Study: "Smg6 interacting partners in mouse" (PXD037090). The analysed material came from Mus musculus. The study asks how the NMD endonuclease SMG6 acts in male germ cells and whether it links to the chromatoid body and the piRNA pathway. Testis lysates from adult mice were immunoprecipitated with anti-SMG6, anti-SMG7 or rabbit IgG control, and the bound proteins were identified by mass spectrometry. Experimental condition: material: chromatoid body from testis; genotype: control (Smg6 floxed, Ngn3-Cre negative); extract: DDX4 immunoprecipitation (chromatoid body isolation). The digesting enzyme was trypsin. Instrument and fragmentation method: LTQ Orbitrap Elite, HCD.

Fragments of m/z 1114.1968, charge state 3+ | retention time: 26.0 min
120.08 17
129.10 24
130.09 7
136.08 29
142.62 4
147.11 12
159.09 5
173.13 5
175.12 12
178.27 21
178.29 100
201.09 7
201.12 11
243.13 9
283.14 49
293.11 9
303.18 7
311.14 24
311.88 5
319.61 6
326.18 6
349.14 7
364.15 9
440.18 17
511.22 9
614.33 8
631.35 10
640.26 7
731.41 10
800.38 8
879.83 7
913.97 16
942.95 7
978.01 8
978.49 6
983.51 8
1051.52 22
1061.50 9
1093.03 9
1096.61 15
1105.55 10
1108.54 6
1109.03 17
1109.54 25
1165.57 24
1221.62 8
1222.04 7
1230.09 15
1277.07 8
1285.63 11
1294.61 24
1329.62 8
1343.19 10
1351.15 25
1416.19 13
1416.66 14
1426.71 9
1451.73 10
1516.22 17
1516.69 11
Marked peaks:
147.11,y1
913.97,y16^2+
1051.52,y18^2+
1109.03,y19^2+
1165.57,y20^2+
1230.09,y21^2+
1294.61,y22^2+
1351.15,y23^2+
311.14,b2
440.18,b3
511.22,b4
640.26,b5
129.10,y1-H2O
130.09,y1-NH3
201.12,y2-NH3
1451.73,y12-NH3
1285.63,y22-H2O^2+
283.14,a2
1108.54,parent-NH3^3+
201.09,internal-EA
243.13,internal-EL
293.11,internal-YE
364.15,internal-YEA
120.08,imm. F
136.08,imm. Y
159.09,imm. W
Proposed peptide: FYEAELEELDFQGATEESRQHINTWVAK (fairly high)
Mods: none; Calculated mass: 3339.5684 Da; Intensity explained: 50%; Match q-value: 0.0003; Order not shown by the fragments: F1-Y2, F11-Q12, G13-A27